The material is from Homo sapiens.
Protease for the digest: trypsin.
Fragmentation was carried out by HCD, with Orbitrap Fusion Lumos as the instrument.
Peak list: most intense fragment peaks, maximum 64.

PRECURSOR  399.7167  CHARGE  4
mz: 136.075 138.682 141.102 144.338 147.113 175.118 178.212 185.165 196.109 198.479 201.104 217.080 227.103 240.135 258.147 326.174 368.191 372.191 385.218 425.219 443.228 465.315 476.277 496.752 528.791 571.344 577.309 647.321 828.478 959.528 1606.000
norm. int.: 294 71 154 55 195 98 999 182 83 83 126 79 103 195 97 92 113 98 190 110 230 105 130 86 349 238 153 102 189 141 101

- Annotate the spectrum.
  m/z 147.11: y1
m/z 571.34: y5
m/z 828.48: y7
m/z 959.53: y8
m/z 528.79: y9++
m/z 577.31: y10++
m/z 385.22: y10+++
m/z 372.19: b2
m/z 443.23: b3
m/z 425.22: b3-H2O
m/z 326.17: PEV internal

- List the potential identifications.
  K[GG]EAPPMEKPEVVK
P(correct): 0.99

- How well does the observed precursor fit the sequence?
  Error -0.7 ppm vs. calculated m/z 399.7170.

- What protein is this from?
  Small ribosomal subunit protein uS19 (RPS15, P62841), residues 65 to 77.